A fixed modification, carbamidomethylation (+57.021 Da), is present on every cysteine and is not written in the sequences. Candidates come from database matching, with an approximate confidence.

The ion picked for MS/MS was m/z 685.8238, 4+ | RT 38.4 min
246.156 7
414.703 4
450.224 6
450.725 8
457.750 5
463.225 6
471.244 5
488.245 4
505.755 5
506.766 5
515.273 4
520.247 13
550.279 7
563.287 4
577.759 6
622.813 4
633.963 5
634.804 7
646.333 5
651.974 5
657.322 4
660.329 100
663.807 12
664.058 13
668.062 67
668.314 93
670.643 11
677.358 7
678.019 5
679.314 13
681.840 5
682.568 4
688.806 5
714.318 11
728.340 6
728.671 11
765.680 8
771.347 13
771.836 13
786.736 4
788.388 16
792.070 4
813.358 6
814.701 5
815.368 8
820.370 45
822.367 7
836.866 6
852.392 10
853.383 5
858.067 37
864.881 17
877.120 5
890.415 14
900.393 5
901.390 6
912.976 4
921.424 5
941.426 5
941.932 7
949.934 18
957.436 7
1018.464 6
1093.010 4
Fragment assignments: 246.156 y2 +AR; 660.329 y6; 788.388 y7 +Q; 463.225 y8++ +H; 520.247 y9++ +N; 577.759 y10++ +D; 714.318 y12++ +CI; 771.836 y13++ +D; 864.881 y15++ +SV; 921.424 y16++ +L; 949.934 y17++ +G; 1018.464 y18++ +H; 679.314 y18+++; 728.340 y19+++ +F; 771.347 y20+++ +E; 820.370 y21+++ +F; 858.067 y22+++ +L; 890.415 y23+++ +P; 668.062 y23++++; 450.224 b8++; 506.766 b9++ +L; 550.279 b10++ +S; 657.322 b12++ +VD; 941.426 y17-NH3++; 668.314 y23++++ M+1; 728.671 y19+++ M+1; 941.932 y17-NH3++ M+1
Rank 1: APLFEFHGLSVDCIDNHQPSTEAR
Match confidence: 99%
Molecular formula: C119H178N34O39S | Calculated mass: 2739.2711 Da | Mass error: -1.8 ppm | Cleavages seen: 18 of 23 | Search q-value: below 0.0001 | Order not fixed by the main ion series: C13-I14, P19-E22, A23-R24

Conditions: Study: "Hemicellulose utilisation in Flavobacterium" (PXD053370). The biological source of the sample is Flavobacterium sp. F52. Sample conditions: strain: DSM2064 (UW101); material: whole cells; medium: minimal A medium with xyloglucan. Digestion protease: trypsin. Spectra were acquired on Orbitrap Fusion.